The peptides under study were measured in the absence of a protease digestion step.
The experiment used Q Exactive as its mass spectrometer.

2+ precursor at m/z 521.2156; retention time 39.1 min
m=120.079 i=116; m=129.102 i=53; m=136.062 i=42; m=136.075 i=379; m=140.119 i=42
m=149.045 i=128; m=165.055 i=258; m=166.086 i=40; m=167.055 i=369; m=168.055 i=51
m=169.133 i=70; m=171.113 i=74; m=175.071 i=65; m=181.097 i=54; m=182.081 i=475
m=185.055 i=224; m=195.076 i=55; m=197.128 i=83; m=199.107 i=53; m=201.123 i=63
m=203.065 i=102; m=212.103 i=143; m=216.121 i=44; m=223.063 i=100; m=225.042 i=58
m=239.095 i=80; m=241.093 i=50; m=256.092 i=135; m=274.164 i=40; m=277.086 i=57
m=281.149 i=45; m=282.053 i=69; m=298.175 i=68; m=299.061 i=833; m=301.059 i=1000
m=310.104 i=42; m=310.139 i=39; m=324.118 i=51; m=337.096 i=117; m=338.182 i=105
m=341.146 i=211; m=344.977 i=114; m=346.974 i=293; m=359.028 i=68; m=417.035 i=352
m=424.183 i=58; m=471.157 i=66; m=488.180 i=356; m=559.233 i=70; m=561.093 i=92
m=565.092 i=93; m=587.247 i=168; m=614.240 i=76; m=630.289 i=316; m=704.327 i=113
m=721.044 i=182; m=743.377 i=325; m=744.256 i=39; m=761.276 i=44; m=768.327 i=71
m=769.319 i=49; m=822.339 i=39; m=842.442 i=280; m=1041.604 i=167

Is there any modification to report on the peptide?
Yes. Modification list: oxidation on M7.

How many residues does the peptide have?
A total of 9 residues.

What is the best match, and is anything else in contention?
DSAPNEM[+15.9949]VY
How sure: confident

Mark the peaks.
136.075 imm Y, 175.071 a2, 182.081 y1, 185.055 b2-H2O, 203.065 b2, 256.092 b3-H2O, 281.149 y2, 614.240 b6, 704.327 y6-CH4SO, 744.256 b7-NH3, 761.276 b7, 768.327 y6, 822.339 y7-NH3

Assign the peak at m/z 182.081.
Ion: y1. m/z: 182.081. Corresponds to the last residue (Y), charge 1+.